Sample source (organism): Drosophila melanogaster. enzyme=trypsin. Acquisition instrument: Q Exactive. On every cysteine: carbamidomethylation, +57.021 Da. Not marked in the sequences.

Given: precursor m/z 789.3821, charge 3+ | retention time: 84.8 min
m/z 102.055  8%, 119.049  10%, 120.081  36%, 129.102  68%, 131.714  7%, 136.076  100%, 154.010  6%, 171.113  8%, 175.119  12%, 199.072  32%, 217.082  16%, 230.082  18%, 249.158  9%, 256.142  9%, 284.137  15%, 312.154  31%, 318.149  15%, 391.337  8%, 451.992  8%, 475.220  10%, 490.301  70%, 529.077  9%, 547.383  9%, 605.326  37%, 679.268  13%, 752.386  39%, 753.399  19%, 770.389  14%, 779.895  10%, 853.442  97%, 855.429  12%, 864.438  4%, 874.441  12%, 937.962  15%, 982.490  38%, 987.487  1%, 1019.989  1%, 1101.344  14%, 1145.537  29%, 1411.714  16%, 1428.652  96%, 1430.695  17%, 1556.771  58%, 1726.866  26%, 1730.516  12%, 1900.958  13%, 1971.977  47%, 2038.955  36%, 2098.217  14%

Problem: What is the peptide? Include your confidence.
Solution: ESIYM[Oxidation]GIKPWYETFDTTLR
Match confidence: 0.99

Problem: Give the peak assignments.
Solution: 175.12 = y1, 490.30 = y4, 605.33 = y5, 752.39 = y6, 853.44 = y7, 982.49 = y8, 1145.54 = y9, 1428.65 = y11, 1556.77 = y12, 1726.87 = y14, 217.08 = b2, 770.39 = y12-NH3++, 855.43 = y14-NH3++, 199.07 = b2-H2O, 312.15 = b3-H2O, 475.22 = b4-H2O, 679.27 = b6-H2O, 102.06 = a1, 171.11 = internal GI, 256.14 = internal PW-CO, 284.14 = internal PW, 318.15 = internal M[Oxidation]GI, 120.08 = imm F, 136.08 = imm Y

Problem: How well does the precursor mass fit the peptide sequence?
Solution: The calculated m/z comes out at 789.3840, for an error of -2.3 ppm.

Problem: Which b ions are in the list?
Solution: b2.

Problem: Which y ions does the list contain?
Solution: y1, y4, y5, y6, y7, y8, y9, y11, y12 and y14.